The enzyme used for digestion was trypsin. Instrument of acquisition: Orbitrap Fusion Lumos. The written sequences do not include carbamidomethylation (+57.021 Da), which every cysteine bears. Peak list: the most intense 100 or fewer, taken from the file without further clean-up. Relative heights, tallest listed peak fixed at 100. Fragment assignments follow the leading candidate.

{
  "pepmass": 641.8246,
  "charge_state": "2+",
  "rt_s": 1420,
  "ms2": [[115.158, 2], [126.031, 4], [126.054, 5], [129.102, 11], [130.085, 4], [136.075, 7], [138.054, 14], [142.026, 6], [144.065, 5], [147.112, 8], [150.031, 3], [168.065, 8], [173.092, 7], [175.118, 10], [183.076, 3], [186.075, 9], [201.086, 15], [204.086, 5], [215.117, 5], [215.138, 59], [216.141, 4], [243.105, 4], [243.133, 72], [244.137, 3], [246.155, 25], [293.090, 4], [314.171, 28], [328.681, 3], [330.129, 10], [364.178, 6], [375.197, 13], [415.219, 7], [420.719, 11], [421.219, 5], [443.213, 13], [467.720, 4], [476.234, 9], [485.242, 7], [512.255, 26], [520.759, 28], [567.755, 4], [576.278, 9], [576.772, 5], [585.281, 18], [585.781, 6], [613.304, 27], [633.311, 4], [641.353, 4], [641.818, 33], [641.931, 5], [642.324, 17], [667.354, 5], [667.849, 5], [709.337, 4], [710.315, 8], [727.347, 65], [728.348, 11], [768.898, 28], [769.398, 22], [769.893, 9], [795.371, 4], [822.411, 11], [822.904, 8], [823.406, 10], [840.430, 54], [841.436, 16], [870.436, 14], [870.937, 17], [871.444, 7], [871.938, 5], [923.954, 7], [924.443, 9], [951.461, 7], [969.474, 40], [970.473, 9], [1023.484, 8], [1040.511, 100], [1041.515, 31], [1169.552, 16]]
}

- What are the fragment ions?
  y1+ +R 175.118, y2+ +A 246.155, y3+ +E 375.197, y4+ +H 512.255, y5+ +T 613.304, y6+ +N 727.347, y6++ 364.178, y7+ +L 840.430, y7++ 420.719, y8+ +E 969.474, y8++ 485.242, y9+ +A 1040.511, y9++ 520.759, y10+ +E 1169.552, y10++ 585.281, b2+ +LE 243.133, b3+ +A 314.171, b4+ +E 443.213, y6-H2O+ 709.337, y6-NH3+ 710.315, y8-H2O+ 951.461, y8-H2O++ 476.234, y9-NH3+ 1023.484, y10-H2O++ 576.278, y10-NH3++ 576.772, a2+ 215.138, a4+ 415.219, p-NH3++ 633.311, p++ 641.818, internal-EA-CO 173.092, internal-EA-H2O 183.076, internal-EA 201.086, internal-EAE 330.129, a2+ 13C 216.141, b2+ 13C 244.137, y7++ 13C 421.219, y10++ 13C 585.781, p++ 13C 642.324, y6+ 13C 728.348, y7+ 13C 841.436, y8+ 13C 970.473, y9+ 13C 1041.515

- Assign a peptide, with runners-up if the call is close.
  LEAELNTHEAR (near certain, 99%)

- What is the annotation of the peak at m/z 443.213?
  Peak m/z 443.213 -> b4+: the first 4 residues (LEAE), charge 1+.